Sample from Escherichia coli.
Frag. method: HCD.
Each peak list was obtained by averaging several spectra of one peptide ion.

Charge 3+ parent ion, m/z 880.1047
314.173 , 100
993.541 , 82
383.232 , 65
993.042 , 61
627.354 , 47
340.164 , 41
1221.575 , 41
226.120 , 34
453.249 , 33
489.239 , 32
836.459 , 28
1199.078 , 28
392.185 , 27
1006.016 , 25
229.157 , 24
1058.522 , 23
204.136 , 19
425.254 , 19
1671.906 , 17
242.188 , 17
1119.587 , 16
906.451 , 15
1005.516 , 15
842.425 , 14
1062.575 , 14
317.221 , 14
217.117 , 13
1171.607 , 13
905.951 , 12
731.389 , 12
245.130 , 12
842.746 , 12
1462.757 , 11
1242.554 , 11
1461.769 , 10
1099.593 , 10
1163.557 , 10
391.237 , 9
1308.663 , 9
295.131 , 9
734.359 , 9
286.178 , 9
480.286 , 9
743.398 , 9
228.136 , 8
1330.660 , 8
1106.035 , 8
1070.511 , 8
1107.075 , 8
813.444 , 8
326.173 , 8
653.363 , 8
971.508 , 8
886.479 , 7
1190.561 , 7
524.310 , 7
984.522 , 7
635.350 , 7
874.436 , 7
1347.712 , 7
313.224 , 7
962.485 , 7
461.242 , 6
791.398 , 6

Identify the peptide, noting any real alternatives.
- LKADATDNTSLAEHLSETNFYLGK, probability 99%

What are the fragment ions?
204.136: y_2 | 242.188: b_2 | 313.224: b_3 | 314.173: int(LAE) | 317.221: y_3 | 480.286: y_4 | 627.354: y_5 | 734.359: b_14(2+) | 842.425: y_23(3+) | 842.746: y_23(3+) iso1 | 874.436: parent-NH3(3+) | 962.485: y_17(2+) | 971.508: y_8 | 1058.522: y_9 | 1070.511: y_19(2+) | 1106.035: y_20(2+) | 1163.557: y_21(2+) | 1171.607: y_10 | 1190.561: y_22-NH3(2+) | 1199.078: y_22(2+) | 1308.663: y_11 | 1330.660: b_13